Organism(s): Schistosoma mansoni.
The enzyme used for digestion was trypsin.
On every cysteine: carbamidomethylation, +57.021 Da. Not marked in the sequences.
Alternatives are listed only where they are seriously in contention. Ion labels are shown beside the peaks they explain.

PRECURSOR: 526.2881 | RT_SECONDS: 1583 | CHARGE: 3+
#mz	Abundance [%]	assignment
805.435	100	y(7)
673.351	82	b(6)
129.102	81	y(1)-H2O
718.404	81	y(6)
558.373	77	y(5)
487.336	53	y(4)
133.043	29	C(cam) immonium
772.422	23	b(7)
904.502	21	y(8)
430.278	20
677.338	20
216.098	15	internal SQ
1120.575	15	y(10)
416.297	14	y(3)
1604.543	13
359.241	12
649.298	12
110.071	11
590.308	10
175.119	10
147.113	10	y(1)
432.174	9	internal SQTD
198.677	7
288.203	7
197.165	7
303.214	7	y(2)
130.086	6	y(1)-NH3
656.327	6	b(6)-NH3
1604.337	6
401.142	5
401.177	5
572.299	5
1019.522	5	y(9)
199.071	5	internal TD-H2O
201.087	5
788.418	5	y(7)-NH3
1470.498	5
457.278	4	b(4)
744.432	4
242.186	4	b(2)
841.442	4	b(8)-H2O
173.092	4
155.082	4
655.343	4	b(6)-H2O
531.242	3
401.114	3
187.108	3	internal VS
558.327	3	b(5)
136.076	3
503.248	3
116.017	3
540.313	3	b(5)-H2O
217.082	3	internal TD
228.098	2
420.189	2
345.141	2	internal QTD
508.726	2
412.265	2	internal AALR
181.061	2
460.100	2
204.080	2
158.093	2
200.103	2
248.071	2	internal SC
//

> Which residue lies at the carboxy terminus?
Lysine, symbol K.

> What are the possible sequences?
KLSQTDVSCAALRK (high)